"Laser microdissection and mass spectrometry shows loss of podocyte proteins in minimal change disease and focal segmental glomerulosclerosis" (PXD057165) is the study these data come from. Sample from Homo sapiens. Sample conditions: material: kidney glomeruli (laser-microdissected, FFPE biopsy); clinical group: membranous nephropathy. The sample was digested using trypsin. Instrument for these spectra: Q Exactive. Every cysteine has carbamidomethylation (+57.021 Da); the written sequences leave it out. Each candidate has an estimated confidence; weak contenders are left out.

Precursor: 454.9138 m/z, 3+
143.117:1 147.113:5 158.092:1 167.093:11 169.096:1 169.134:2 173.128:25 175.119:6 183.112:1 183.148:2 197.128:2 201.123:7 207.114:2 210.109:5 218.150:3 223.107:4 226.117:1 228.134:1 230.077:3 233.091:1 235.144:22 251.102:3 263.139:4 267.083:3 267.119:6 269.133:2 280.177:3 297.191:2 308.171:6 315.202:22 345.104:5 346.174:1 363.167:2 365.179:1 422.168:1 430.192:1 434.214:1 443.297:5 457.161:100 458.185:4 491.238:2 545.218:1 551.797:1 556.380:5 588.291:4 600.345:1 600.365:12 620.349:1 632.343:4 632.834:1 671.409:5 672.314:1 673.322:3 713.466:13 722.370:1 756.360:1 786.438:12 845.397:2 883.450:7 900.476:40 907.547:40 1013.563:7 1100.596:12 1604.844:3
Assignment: VYSLNDDLKPAK [99%]
PTMs: none | Molecular formula: C61H99N15O20 | Share of listed intensity explained: 36% | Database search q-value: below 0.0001 | Protein match: Complement C5 (C5, P01031) | Location: 145-156 | Organism: Homo sapiens | Precursor neutral mass: 1361.720 Da | Stretches of unproven order: V1-Y2
Marked peaks:
143.117 1 unknown
147.113 5 y1
158.092 1 unknown
167.093 11 unknown
169.096 1 unknown
169.134 2 unknown
173.128 25 unknown
175.119 6 unknown
183.112 1 unknown
183.148 2 unknown
197.128 2 unknown
201.123 7 y2-NH3
207.114 2 unknown
210.109 5 unknown
218.150 3 y2
223.107 4 unknown
226.117 1 unknown
228.134 1 unknown
230.077 3 unknown
233.091 1 unknown
235.144 22 a2
251.102 3 unknown
263.139 4 b2
267.083 3 unknown
267.119 6 unknown
269.133 2 unknown
280.177 3 unknown
297.191 2 y3-H2O
308.171 6 unknown
315.202 22 y3
345.104 5 internal NDD
346.174 1 unknown
363.167 2 unknown
365.179 1 unknown
422.168 1 unknown
430.192 1 internal SLND
434.214 1 unknown
443.297 5 y4
457.161 100 unknown
458.185 4 internal LNDD
491.238 2 unknown
545.218 1 unknown
551.797 1 unknown
556.380 5 y5
588.291 4 unknown
600.345 1 unknown
600.365 12 unknown
620.349 1 unknown
632.343 4 unknown
632.834 1 unknown
671.409 5 y6
672.314 1 unknown
673.322 3 unknown
713.466 13 unknown
722.370 1 unknown
756.360 1 unknown
786.438 12 y7
845.397 2 unknown
883.450 7 y8-NH3
900.476 40 y8
907.547 40 unknown
1013.563 7 y9
1100.596 12 y10
1604.844 3 unknown